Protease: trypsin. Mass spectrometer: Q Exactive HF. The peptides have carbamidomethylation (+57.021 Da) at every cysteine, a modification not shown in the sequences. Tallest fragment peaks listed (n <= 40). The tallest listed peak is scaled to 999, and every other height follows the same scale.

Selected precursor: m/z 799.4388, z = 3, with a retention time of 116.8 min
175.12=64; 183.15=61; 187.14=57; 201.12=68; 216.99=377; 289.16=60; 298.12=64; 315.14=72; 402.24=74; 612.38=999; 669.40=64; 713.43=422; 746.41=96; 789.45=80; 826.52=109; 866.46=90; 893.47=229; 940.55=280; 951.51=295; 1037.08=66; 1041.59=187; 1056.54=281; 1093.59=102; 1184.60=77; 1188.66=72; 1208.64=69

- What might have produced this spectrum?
  FKGLETIFSGQFTNLTPLINR
Chance of being right: 0.99

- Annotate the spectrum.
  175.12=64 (y1+); 183.15=61 (none); 187.14=57 (none); 201.12=68 (none); 216.99=377 (none); 289.16=60 (y2+); 298.12=64 (none); 315.14=72 (none); 402.24=74 (y3+); 612.38=999 (y5+); 669.40=64 (none); 713.43=422 (y6+); 746.41=96 (none); 789.45=80 (b7+); 826.52=109 (y7+); 866.46=90 (none); 893.47=229 (none); 940.55=280 (y8+); 951.51=295 (none); 1037.08=66 (none); 1041.59=187 (y9+); 1056.54=281 (none); 1093.59=102 (none); 1184.60=77 (none); 1188.66=72 (y10+); 1208.64=69 (b11+)

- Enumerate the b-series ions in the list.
  b7 and b11.

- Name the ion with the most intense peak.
  For m/z 612.38, the assignment is y5+: the last 5 residues (PLINR), charge 1+.

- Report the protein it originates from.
  PepQ (pepQ, O30666), residues 109 to 129; it is shared, with other genes numbering 1.